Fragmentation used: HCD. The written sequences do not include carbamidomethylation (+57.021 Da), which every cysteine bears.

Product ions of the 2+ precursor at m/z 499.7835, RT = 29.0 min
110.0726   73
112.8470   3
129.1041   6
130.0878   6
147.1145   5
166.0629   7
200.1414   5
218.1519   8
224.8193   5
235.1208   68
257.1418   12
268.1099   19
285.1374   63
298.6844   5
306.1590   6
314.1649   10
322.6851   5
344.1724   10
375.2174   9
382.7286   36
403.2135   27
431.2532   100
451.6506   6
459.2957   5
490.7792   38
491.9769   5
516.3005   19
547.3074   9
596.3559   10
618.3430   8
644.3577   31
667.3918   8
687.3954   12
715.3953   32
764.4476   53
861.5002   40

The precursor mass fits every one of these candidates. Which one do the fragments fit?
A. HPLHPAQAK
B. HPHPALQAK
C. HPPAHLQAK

HPPAHLQAK, listed as C.

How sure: very strong, 99%
Assigned peaks:
431.2532  y8++
110.0726  immonium H
235.1208  b2
764.4476  y7
861.5002  y8
490.7792  prec-H2O++
382.7286  y7++
644.3577  PPAHLQ internal
403.2135  b4
516.3005  PPAHL internal
314.1649  b3-H2O
596.3559  y5
375.2174  a4
667.3918  y6
218.1519  y2
618.3430  PAHLQA internal
129.1041  y1-H2O
130.0878  y1-NH3
306.1590  PAH internal
459.2957  y4
200.1414  y2-H2O
298.6844  y5++
147.1145  y1